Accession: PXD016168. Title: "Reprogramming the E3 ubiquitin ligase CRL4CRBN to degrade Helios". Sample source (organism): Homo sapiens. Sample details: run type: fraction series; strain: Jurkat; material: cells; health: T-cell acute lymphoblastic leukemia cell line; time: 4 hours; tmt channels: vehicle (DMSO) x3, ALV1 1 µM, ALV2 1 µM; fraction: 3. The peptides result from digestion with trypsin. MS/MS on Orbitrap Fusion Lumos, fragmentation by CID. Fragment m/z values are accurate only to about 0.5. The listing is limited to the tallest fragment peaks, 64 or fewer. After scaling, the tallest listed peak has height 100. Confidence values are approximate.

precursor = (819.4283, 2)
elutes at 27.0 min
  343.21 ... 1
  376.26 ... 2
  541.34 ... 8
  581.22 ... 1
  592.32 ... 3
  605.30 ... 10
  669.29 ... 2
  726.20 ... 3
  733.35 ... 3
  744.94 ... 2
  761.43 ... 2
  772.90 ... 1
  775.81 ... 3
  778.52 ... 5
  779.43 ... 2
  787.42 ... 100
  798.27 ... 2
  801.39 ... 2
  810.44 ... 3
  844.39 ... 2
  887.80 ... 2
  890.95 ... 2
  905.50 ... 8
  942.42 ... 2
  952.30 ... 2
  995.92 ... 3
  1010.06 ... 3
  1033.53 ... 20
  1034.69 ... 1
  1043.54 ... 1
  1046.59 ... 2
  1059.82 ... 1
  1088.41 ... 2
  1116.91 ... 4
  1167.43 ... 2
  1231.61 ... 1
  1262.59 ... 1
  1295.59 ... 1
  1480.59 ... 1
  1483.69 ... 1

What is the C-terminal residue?
Residue: lysine (K).

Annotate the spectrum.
{"376.26": "y1 +K[TMT6plex]", "592.32": "y3 +SE", "905.50": "y6 +PSE", "1033.53": "y8 +GA", "605.30": "b3 +[TMT6plex]-LM[Oxidation]D", "733.35": "b5 +GA", "1262.59": "b10", "810.44": "precursor-18^2", "1034.69": "y8 M+1"}

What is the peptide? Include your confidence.
[TMT6plex]-LM[Oxidation]DGAPSESEK[TMT6plex] (confidence 0.99)

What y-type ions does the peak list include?
y1, y3, y6 and y8.

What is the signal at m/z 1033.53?
m/z 1033.53 is identified as y8, representing the last 8 residues (GAPSESEK), charge 1+.

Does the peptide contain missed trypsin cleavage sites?
Zero.

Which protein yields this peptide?
Histone-lysine N-methyltransferase SMYD3 (SMYD3, Q9H7B4), residues 112 to 122.